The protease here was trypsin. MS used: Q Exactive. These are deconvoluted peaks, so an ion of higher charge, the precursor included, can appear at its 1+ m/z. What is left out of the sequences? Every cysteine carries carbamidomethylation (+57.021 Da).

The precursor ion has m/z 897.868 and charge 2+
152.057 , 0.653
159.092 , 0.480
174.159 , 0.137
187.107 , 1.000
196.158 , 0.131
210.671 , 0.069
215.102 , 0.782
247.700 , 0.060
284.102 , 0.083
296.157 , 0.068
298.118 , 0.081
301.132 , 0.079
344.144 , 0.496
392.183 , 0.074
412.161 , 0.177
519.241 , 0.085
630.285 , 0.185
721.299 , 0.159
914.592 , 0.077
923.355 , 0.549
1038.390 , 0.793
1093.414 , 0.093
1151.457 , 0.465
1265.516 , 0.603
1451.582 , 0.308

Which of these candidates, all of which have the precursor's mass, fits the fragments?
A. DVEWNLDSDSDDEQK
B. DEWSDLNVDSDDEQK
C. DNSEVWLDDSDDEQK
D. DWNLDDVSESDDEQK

Final answer: A, DVEWNLDSDSDDEQK. Compare the matched b and y ions: 9 for A, 2 for B, 2 for C and 3 for D.

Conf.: firm, 99%
Assigned peaks: 159.09: Imm-W; 187.11: a2; 215.10: b2; 344.14: b3; 519.24: y4; 721.30: y6; 923.36: y8; 1038.39: y9; 1151.46: y10; 1265.52: y11; 1451.58: y12